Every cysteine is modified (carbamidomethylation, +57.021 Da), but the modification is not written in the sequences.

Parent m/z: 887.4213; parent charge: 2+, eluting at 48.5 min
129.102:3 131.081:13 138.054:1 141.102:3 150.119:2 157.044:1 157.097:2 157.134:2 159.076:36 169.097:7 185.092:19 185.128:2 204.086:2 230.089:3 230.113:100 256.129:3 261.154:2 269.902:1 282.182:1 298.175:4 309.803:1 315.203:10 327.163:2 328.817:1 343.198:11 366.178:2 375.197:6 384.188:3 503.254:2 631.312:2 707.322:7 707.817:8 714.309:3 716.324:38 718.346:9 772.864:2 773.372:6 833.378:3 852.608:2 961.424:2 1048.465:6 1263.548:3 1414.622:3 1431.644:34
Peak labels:
- y(1)-H2O, 129.10
- a(2), 131.08
- int PA-CO, 141.10
- int AL-CO, 157.13
- b(2), 159.08
- int PA, 169.10
- int AL, 185.13
- b(3), 230.11
- int PAS, 256.13
- y(2), 261.15
- int ALP, 282.18
- a(4), 315.20
- b(4), 343.20
- y(3), 375.20
- int PASQ, 384.19
- y(4), 503.25
- y(5), 631.31
- y(13)-H2O(2+), 707.32
- y(13)-NH3(2+), 707.82
- y(13)(2+), 716.32
- y(6), 718.35
- y(14)(2+), 772.86
- y(7), 833.38
- y(8), 961.42
- y(9), 1048.47
- y(11), 1263.55
- y(13)-NH3, 1414.62
- y(13), 1431.64
Match: SAALPASQSQDSQQNNK
Est. probability: 99%
PTMs: none | Elemental formula: C70H116N24O30 | Calculated monoisotopic mass: 1772.8289 Da | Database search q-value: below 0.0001 | Source protein: FHA domain-containing protein (TRIADDRAFT_53967, B3RMJ2) | Measured neutral mass: 1772.828 Da

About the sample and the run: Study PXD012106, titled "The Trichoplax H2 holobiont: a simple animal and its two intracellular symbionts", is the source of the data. The sample was taken from Trichoplax sp. H2. Conditions of this sample: material: whole animals. The protease here was trypsin. The mass spectrometer used was Q Exactive, with HCD as the fragmentation method.